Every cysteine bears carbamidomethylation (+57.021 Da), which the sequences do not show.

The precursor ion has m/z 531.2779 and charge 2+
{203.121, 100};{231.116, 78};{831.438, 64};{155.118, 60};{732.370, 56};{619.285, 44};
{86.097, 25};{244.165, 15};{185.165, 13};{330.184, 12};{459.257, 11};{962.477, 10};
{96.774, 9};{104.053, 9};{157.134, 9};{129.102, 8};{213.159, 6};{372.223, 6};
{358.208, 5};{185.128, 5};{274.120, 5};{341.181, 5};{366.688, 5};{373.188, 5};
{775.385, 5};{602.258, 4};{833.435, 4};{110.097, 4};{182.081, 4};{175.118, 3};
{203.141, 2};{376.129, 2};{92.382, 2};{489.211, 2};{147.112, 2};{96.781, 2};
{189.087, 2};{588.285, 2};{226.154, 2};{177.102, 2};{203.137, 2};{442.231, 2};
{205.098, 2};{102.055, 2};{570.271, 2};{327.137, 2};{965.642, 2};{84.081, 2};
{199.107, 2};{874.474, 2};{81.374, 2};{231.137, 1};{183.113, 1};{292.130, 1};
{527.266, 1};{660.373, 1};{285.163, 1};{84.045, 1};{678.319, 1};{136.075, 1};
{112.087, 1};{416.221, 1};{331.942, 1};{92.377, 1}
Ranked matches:
1. VMVICTNPK (very strong, 99%)
Mods: only the fixed ones | Elemental formula: C45H80N12O13S2 | Monoisotopic mass: 1060.5409 Da | Error: +0.3 ppm | Cleavages seen: 8 of 8 | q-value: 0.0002
Assigned peaks: 203.121 [a2] | 231.116 [b2] | 831.438 [y7] | 732.370 [y6] | 619.285 [y5] | 86.097 [imm(L/I)] | 244.165 [y2] | 185.165 [int VI-28] | 330.184 [b3] | 459.257 [y4] | 962.477 [y8] | 104.053 [imm(M)] | 129.102 [y1-18] | 213.159 [int VI] | 358.208 [y3] | 274.120 [int IC] | 341.181 [y3-17] | 366.688 [y6(2+)] | 373.188 [int VIC] | 602.258 [y5-17] | 376.129 [int CTN] | 489.211 [int ICTN] | 147.112 [y1] | 226.154 [y2-18] | 442.231 [y4-17] | 84.081 [imm(K-17)] | 416.221 [y7(2+)]

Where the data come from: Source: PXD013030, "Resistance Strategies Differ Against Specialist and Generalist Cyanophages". Sample details: organism: Synechococcus; treatment: cyanophage infection. Enzyme used for proteolysis: trypsin. Precursors were fragmented using HCD; instrument: Q Exactive.